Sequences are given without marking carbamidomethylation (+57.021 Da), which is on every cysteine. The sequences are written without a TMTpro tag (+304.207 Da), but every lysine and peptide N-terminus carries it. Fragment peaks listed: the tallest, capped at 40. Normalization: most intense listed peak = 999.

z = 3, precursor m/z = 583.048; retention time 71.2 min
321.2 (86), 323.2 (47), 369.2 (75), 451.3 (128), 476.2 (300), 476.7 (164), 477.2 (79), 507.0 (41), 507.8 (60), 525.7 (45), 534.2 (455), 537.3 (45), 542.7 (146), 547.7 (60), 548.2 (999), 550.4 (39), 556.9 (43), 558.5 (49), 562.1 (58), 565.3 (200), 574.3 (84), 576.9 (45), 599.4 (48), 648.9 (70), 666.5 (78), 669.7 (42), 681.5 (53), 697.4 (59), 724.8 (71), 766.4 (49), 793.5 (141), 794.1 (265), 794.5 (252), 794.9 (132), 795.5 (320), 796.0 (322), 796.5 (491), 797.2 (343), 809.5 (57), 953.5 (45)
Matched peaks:
  451.3 y1
  550.4 y2
  697.4 y3
  796.5 y4
  476.2 b3++
  525.7 b4++
  599.4 b5++
  648.9 b6++
First choice: KVDVFVK
Confidence in the match: very strong, 99%
Calculated monoisotopic mass: 1746.1225 Da | Explained intensity: 19% | Protein's organism: Streptomyces formicae | Measured neutral mass: 1746.122 Da

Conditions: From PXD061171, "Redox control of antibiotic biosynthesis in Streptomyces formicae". The specimen is from Streptomyces formicae. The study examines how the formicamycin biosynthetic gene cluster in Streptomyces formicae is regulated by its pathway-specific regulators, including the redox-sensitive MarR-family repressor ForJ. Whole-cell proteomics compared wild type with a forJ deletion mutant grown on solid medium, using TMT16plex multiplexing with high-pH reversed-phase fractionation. Sample details: material: whole-cell biomass; medium: SFM agar; time: 5 days growth. The digest was prepared with trypsin. Instrument: Orbitrap Eclipse; fragmentation: CID. The fragment scans are low resolution (about ±0.5 m/z).